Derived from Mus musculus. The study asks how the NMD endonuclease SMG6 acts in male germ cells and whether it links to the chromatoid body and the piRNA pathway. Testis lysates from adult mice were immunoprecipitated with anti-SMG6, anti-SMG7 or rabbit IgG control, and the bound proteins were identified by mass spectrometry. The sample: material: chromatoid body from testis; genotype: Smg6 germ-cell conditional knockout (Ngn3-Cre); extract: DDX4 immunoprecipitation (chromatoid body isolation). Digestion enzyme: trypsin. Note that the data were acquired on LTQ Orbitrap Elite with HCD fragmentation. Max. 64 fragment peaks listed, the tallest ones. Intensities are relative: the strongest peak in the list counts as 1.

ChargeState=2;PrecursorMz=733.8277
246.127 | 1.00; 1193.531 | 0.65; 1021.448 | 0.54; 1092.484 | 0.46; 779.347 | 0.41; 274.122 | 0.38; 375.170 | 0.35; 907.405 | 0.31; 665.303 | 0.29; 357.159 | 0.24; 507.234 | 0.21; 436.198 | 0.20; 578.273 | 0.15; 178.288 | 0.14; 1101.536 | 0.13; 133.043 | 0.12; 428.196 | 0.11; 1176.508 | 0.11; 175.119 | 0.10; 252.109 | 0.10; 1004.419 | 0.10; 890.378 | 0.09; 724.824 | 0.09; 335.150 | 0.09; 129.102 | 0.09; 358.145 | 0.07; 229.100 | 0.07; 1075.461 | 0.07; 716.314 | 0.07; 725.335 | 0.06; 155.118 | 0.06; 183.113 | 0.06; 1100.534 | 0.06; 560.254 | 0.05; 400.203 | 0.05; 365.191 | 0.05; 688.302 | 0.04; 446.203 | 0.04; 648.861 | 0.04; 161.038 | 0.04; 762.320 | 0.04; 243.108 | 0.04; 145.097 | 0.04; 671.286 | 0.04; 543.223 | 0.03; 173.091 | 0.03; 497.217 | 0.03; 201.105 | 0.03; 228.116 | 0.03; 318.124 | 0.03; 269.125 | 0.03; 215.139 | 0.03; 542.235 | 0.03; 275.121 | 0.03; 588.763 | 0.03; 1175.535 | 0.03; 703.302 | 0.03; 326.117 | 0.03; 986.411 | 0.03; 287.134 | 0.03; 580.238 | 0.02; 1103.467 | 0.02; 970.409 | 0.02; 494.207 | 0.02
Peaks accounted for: 175.119 y1+, 335.150 y2+, 436.198 y3+, 507.234 y4+, 578.273 y5+, 665.303 y6+, 779.347 y7+, 907.405 y8+, 1021.448 y9+, 1092.484 y10+, 1193.531 y11+, 274.122 b2+, 375.170 b3+, 446.203 b4+, 560.254 b5+, 688.302 b6+, 318.124 y2-NH3+, 762.320 y7-NH3+, 890.378 y8-NH3+, 1004.419 y9-NH3+, 1075.461 y10-NH3+, 1176.508 y11-NH3+, 357.159 b3-H2O+, 428.196 b4-H2O+, 542.235 b5-H2O+, 543.223 b5-NH3+, 671.286 b6-NH3+, 133.043 a1+, 246.127 a2+, 724.824 parent-H2O++, 145.097 internal TA-CO, 173.091 internal TA, 215.139 internal LT, 243.108 internal NQ, 269.125 internal TAN-H2O, 287.134 internal TAN
What it could be:
1. C[+57.0215]LTANQNSAATC[+57.0215]R: 0.99
Modifications: carbamidomethylation on C1 and carbamidomethylation on C12 | Elemental formula: C55H95N21O22S2 | Error: +0.4 ppm | Bonds covered: 11 of 12 | Protein match: Probable helicase senataxin (Setx, A2AKX3) | Protein positions: 983-995 | Precursor neutral mass: 1465.641 Da | Order not fixed by the main ion series: C1-L2